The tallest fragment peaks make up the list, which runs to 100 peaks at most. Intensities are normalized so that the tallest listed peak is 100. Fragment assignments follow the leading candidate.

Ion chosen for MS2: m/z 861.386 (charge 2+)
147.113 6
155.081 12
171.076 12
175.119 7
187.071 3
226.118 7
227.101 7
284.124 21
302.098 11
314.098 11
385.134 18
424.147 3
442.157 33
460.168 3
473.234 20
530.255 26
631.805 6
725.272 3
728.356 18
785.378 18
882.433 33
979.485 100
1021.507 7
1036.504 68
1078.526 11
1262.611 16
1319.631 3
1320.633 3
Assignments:
979.485 y11
1036.504 y12
442.157 b5-H2O
882.433 y10
530.255 y6
284.124 internal-GPQ[Deamidated]
473.234 y5
385.134 b4-H2O
728.356 y8
785.378 y9
1262.611 y14
155.081 internal-GP
302.098 b3
227.101 internal-PQ[Deamidated]
147.113 y1
631.805 y14(2+)
460.168 b5
187.071 internal-GE
725.272 b8-H2O
1320.633 y15 M+1
1319.631 y15
Suggested sequence: N[Deamidated]GETGPQ[Deamidated]GPPGPTGPGGDK
Posterior probability: 98%
Runners-up: none
Modified residues: deamidation on N1 and deamidation on Q7
Molecular formula: C71H108N20O30
Calculated mass: 1720.7540 Da
Share of listed intensity explained: 88%
Bonds covered: 11 of 18
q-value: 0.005
Stretches of unproven order: N1-E3, P6-Q7, P12-T13, P15-D18

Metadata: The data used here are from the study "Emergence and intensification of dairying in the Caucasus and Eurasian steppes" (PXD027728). Sample: Homo sapiens. Experimental condition: material: dental calculus. Digestion: trypsin. Mass spectrometer: Q Exactive.